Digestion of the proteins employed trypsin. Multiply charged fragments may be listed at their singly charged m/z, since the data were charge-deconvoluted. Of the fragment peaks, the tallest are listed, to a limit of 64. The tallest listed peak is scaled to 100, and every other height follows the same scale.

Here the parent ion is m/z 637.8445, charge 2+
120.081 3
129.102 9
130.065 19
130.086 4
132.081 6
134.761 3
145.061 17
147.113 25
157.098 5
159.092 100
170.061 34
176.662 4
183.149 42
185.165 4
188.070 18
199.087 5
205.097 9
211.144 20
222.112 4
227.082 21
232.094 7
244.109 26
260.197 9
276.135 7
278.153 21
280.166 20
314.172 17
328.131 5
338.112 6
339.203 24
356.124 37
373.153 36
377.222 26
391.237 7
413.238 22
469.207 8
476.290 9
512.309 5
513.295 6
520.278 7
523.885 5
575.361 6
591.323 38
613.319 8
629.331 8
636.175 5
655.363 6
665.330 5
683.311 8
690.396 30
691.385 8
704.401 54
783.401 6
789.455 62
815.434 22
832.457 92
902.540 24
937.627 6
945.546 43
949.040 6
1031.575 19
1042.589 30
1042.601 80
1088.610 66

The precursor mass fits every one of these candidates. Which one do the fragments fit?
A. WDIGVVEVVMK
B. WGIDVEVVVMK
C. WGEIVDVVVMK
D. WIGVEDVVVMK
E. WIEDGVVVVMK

Answer: C
b and y ions matched in the spectrum: 6 for A, 9 for B, 12 for C, 7 for D and 6 for E.

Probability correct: 99%
Labelled peaks:
- 129.102: y1-H2O
- 130.086: y1-NH3
- 147.113: y1
- 159.092: imm W
- 244.109: b2
- 278.153: y2
- 314.172: int(VDV)
- 373.153: b3
- 377.222: y3
- 413.238: int(VDVV)
- 476.290: y4
- 575.361: y5
- 629.331: prec-NH3++
- 690.396: y6
- 789.455: y7
- 902.540: y8
- 1031.575: y9
- 1088.610: y10